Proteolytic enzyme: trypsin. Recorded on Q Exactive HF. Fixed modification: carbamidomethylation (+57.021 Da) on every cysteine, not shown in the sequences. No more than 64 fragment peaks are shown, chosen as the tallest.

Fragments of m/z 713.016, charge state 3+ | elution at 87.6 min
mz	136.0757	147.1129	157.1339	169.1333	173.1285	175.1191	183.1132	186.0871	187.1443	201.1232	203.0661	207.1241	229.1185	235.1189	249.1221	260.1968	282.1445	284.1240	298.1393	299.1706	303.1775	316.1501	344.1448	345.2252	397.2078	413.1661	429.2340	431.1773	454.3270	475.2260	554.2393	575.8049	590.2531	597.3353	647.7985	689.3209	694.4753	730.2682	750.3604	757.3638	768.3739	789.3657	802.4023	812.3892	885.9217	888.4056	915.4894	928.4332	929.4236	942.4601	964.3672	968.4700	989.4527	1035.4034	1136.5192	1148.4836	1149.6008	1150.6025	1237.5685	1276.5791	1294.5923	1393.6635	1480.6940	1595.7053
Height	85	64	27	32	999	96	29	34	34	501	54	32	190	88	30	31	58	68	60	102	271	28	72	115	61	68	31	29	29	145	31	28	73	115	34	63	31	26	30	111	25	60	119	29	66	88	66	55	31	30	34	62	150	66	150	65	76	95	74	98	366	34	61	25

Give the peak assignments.
mz,ion
173.13,a2+
201.12,b2+
1294.59,y11+
229.12,LD internal
989.45,y8+
1136.52,y9+
597.34,y5+
757.36,y6+
299.17,y5++
1276.58,y11-H2O+
888.41,y7+
1237.57,y10+
344.14,DID internal
147.11,y1+
1480.69,y13+
298.14,IDS-H2O internal
203.07,DS internal
1393.66,y12+
647.80,y11++
260.20,y2+
429.23,b4+
249.12,TF internal
183.11,b2-H2O+
431.18,DIDS internal
316.15,IDS internal
1595.71,y14+

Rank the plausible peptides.
TVLDIDSVGTFTMCHEALK - very high, 98%